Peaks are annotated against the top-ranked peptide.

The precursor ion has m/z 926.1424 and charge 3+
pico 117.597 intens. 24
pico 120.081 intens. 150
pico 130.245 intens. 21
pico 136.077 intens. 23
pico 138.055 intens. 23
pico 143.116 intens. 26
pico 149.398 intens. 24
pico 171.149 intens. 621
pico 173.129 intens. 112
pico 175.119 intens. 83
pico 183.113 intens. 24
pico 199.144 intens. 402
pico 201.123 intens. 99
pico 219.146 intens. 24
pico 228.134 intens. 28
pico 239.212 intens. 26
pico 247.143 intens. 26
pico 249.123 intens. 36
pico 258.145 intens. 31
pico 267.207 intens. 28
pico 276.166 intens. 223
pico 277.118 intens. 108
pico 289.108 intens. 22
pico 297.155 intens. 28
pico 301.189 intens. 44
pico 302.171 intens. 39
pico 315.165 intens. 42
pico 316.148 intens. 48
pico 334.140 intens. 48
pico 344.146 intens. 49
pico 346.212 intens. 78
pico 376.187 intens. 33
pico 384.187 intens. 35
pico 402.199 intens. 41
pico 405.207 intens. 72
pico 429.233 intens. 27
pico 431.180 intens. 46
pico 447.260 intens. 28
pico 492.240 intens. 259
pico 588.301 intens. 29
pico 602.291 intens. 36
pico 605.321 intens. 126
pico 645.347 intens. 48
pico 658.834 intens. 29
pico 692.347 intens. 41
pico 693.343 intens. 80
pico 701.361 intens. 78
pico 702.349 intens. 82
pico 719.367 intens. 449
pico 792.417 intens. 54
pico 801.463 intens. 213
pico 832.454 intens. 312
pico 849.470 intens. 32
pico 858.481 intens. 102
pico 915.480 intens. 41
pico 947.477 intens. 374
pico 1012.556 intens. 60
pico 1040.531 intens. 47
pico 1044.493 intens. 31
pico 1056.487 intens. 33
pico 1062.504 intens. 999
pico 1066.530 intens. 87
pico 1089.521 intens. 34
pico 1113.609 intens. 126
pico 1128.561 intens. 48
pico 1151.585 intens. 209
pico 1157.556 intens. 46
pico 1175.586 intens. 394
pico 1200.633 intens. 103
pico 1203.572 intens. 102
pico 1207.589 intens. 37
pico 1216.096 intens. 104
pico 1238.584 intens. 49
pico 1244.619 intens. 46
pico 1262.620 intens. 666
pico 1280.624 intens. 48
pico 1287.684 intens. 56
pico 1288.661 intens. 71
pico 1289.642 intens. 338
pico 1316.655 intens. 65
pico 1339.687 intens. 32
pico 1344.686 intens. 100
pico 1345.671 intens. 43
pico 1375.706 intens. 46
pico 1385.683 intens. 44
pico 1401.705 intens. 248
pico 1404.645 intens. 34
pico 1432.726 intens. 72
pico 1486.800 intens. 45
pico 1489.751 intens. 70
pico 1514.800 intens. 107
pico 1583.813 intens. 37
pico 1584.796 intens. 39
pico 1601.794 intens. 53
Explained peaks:
175.119: y1 +R
276.166: y2 +T
405.207: y3 +E
492.240: y4 +S
605.321: y5 +L
719.367: y6 +N
832.454: y7 +I
947.477: y8 +D
1062.504: y9 +D
1175.586: y10 +I
588.301: y10^2+
1262.620: y11 +S
1375.706: y12 +L
1432.726: y13 +G
1489.751: y14 +G
1066.530: y21^2+
1151.585: y23^2+ +GL
1216.096: y24^2+ +E
1289.642: y25^2+ +F
199.144: b2 +VV
346.212: b3 +F
801.463: b7
858.481: b8 +G
1012.556: b10 +PG
1113.609: b11 +T
1200.633: b12 +S
1344.686: b14 +SG
1401.705: b15 +G
701.361: b15^2+
1514.800: b16 +L
915.480: b19^2+ +SID
1044.493: y9-H2O
1244.619: y11-H2O
1207.589: y24-NH3^2+
1280.624: y25-H2O^2+
692.347: b15-H2O^2+
1583.813: b17-H2O
1584.796: b17-NH3
792.417: b17-H2O^2+
171.149: a2
1486.800: a16
173.129: internal LS-CO
183.113: internal LS-H2O
201.123: internal LS
228.134: internal IN
247.143: internal VF
249.123: internal FE-CO
258.145: internal GLS
277.118: internal FE
297.155: internal NLS-H2O
315.165: internal NLS
316.148: internal SID
334.140: internal FEG
344.146: internal IDD
376.187: internal VFE
429.233: internal LSID
431.180: internal SIDD
120.081: Imm-F
Match: VVFEGLRGPGTSSGGLSIDDINLSETR
Confidence: near certain, 99%
Mods: none
Formula: C118H194N34O43
Calculated monoisotopic mass: 2775.4039 Da
Matched intensity: 85%
Bond coverage: 23 of 26
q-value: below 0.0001
Source protein: Meprin A subunit beta (Mep1b, Q61847)
Residues: 401-427
Precursor neutral mass: 2775.405 Da
Residues whose order the peaks leave open: G5-L6, P9-G10

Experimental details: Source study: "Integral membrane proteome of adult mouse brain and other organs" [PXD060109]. The sample under study is from Mus musculus. Conditions of this sample: genotype: wild type; material: intestine; extract: integral membrane fraction (carbonate-extracted); time: adult. Digested with trypsin.